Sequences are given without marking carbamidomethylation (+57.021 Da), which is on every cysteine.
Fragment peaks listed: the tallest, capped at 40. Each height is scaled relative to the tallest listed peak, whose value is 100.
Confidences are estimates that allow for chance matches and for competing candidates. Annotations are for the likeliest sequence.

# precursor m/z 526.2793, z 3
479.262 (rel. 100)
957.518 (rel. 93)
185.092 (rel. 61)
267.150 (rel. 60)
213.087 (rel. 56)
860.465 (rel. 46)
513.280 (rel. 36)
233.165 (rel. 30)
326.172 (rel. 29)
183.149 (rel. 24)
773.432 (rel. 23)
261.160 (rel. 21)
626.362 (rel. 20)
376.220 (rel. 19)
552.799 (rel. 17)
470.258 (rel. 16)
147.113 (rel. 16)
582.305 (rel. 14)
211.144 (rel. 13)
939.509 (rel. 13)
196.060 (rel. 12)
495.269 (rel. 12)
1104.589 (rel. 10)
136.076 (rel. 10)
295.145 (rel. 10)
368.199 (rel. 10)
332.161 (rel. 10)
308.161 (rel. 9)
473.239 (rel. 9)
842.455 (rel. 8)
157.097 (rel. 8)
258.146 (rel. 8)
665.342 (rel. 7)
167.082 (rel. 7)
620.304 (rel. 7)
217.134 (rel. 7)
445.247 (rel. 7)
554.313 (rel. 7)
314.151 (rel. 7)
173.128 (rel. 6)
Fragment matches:
- 147.113: y1 +K
- 376.220: y3 +TQ
- 513.280: y4 +H
- 626.362: y5 +I
- 773.432: y6 +F
- 860.465: y7 +S
- 957.518: y8 +P
- 479.262: y8^2+
- 1104.589: y9 +F
- 552.799: y9^2+
- 213.087: b2 +DP
- 326.172: b3 +I
- 473.239: b4 +F
- 620.304: b5 +F
- 258.146: y2-NH3
- 495.269: y4-H2O
- 842.455: y7-H2O
- 939.509: y8-H2O
- 470.258: y8-H2O^2+
- 308.161: b3-H2O
- 185.092: a2
- 445.247: a4
- 183.149: internal PI-CO
- 211.144: internal PI
- 233.165: internal IF-CO
- 261.160: internal IF
- 267.150: internal FF-CO
- 295.145: internal FF
- 314.151: internal FPS-H2O
- 332.161: internal FPS
- 582.305: internal PSFIH
Candidate peptides:
1) DPIFFPSFIHTQK (high, 99%)
Formula: C77H109N17O19 | Error: +4.8 ppm | Intensity explained: 91% | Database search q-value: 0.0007 | Precursor neutral mass: 1575.816 Da | Stretches of unproven order: D1-P2, T11-Q12

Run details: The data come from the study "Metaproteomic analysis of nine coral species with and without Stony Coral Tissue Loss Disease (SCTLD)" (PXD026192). Experimental condition: organism: Colpophyllia natans; material: coral nubbin (tissue with skeleton). Protein digestion was performed with trypsin. The experiment used Orbitrap Fusion Lumos as its mass spectrometer.